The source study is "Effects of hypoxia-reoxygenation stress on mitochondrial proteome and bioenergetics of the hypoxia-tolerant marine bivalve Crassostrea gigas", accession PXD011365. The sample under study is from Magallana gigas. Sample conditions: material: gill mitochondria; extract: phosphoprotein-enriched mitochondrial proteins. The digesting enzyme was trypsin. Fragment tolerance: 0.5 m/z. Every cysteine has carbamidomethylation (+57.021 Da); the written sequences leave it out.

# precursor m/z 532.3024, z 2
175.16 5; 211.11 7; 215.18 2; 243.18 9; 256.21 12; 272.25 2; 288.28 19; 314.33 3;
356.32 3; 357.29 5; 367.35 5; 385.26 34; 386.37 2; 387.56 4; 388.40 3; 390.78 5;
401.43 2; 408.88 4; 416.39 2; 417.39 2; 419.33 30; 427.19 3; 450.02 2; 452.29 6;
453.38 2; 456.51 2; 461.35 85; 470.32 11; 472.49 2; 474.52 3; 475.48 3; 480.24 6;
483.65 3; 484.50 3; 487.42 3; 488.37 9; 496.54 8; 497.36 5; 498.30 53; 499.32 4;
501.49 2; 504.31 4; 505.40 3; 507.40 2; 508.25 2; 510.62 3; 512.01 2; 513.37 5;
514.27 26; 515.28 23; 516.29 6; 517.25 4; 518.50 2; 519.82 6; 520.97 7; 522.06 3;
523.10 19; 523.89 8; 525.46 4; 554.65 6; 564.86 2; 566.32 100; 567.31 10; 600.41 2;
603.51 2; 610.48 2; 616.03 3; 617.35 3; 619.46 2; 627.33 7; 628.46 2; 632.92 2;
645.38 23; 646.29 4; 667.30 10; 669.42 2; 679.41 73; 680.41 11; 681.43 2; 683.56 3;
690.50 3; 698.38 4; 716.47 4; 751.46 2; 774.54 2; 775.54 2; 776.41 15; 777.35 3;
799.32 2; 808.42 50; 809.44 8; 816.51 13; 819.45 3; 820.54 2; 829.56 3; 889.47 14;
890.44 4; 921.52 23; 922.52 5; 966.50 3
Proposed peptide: AALEIFMLR (99%)
Theoretical neutral mass: 1062.5896 Da
Error: +0.6 ppm
Matched intensity: 67%
Bond coverage: 7 of 8
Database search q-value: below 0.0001
Measured neutral mass: 1062.590 Da
Annotated peaks:
y1+ +R	175.16
y2+ +L	288.28
y3+ +M	419.33
y4+ +F	566.32
y5+ +I	679.41
y6+ +E	808.42
y7+ +L	921.52
y7++	461.35
b3+ +AAL	256.21
b4+ +E	385.26
b5+ +I	498.30
b6+ +F	645.38
b7+ +M	776.41
b8+ +L	889.47
b5-H2O+	480.24
b6-H2O+	627.33
a5+	470.32
prec-H2O++	523.10
b4+ M+1	386.37
b5+ M+1	499.32
y4+ M+1	567.31
b6-H2O+ M+1	628.46
b6+ M+1	646.29
y5+ M+1	680.41
b7+ M+1	777.35
y6+ M+1	809.44
b8+ M+1	890.44
y7+ M+1	922.52